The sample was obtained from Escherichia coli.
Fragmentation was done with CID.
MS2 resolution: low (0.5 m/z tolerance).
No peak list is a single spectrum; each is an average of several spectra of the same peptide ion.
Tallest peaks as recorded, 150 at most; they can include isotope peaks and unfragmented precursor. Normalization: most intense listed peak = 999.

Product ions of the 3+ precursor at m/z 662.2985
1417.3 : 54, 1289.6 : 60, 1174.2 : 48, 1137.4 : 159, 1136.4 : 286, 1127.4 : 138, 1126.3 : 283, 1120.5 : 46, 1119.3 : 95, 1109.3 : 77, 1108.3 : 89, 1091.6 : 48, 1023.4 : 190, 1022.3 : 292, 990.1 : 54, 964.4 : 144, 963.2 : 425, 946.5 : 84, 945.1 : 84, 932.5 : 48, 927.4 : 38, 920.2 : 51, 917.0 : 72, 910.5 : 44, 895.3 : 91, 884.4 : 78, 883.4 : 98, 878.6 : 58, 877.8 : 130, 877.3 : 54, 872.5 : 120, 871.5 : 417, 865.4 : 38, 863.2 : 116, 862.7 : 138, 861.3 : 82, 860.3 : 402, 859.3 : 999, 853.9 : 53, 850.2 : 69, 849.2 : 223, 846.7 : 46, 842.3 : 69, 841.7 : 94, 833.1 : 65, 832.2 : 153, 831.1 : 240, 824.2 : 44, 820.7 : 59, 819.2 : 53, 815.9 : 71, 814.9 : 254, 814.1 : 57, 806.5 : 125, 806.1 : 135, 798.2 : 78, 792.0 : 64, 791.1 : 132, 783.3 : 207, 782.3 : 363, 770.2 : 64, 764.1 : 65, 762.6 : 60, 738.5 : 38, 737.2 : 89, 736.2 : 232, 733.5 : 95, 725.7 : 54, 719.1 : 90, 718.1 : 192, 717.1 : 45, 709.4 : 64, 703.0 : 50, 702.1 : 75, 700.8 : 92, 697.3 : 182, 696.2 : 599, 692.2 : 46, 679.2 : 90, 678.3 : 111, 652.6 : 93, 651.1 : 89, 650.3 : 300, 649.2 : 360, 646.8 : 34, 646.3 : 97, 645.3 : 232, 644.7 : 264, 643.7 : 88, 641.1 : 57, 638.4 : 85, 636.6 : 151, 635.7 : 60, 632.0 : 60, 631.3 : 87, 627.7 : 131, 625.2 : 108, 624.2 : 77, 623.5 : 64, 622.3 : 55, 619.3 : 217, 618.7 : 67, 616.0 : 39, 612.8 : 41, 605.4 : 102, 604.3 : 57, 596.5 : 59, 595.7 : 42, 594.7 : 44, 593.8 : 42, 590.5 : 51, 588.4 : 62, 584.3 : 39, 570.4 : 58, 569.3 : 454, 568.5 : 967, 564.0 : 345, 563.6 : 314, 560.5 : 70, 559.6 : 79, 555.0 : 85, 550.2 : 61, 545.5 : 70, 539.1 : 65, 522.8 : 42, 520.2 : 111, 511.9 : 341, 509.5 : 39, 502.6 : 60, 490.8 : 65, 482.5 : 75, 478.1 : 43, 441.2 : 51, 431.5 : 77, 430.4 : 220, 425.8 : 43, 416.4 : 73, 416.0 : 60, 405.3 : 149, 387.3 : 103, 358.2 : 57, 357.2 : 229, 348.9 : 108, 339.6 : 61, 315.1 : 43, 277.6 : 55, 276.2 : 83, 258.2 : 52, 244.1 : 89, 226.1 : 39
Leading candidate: NELYESINYYQYEEK
Match probability: 99%
Mods: none
Molecular formula: C90H125N19O32
Calculated mass: 1983.8738 Da
Matched intensity: 46%
Cleavages seen: 10 of 14
Protein: 2-methylisocitrate lyase (prpB, P77541)
Species: Escherichia coli
Residues whose order the peaks leave open: N1-E2, Q11-E13, E14-K15
Peak annotations:
* 276.2 = y2
* 696.2 = y5
* 859.3 = y6
* 1022.3 = y7
* 511.9 = y7 2+
* 1136.4 = y8
* 568.5 = y8 2+
* 625.2 = y9 2+
* 733.5 = y11 2+
* 814.9 = y12 2+
* 871.5 = y13 2+
* 244.1 = b2
* 357.2 = b3
* 520.2 = b4
* 649.2 = b5
* 736.2 = b6
* 849.2 = b7
* 963.2 = b8
* 1126.3 = b9
* 564.0 = b9 2+
* 1289.6 = b10
* 645.3 = b10 2+
* 842.3 = y6-NH3
* 718.1 = b6-H2O
* 358.2 = b3 M+1
* 697.3 = y5 M+1
* 719.1 = b6-H2O M+1
* 737.2 = b6 M+1
* 850.2 = b7 M+1
* 860.3 = y6 M+1
* 1023.4 = y7 M+1
* 1127.4 = b9 M+1
* 1137.4 = y8 M+1